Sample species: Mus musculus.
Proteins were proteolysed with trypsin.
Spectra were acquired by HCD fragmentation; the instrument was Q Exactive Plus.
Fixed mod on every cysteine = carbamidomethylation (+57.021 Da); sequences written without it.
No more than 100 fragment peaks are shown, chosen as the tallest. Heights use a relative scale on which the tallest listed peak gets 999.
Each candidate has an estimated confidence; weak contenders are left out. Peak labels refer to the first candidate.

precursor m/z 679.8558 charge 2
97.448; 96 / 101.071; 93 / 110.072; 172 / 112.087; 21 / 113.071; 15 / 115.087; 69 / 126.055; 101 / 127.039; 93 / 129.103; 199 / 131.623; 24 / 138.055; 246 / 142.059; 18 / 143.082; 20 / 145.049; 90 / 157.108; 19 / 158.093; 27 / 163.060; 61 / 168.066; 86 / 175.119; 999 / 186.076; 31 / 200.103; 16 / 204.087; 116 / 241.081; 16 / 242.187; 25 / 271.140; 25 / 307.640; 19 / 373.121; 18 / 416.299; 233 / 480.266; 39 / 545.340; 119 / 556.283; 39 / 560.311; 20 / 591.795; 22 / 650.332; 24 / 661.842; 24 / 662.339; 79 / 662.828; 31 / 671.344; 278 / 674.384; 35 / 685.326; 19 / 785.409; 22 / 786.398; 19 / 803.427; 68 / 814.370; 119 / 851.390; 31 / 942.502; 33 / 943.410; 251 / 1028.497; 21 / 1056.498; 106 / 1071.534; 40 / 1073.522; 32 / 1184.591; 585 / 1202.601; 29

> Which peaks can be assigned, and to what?
y1+ = 175.12 | b10+ = 1184.59 | p-NH3++ = 671.34 | b8+ = 943.41 | y3+ = 416.30 | y4+ = 545.34 | b7+ = 814.37 | b9+ = 1056.50 | immonium Q = 101.07 | a2+ = 115.09 | y6+ = 803.43 | y8-NH3+ = 1071.53 | b5+ = 556.28 | y7++ = 480.27 | y5+ = 674.38 | y7-NH3+ = 942.50 | y1-NH3+ = 158.09 | b3+ = 271.14 | int LK = 242.19 | y6-H2O+ = 785.41 | immonium R-NH3 = 112.09 | a9+ = 1028.50 | b2+ = 143.08 | b6+ = 685.33 | y1-H2O+ = 157.11 | y6-NH3+ = 786.40 | int AQ = 200.10

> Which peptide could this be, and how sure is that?
1. AAQEREEELKR [99%]

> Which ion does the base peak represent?
Ion y1+ is the peak at m/z 175.119: the last residue (R), charge 1+.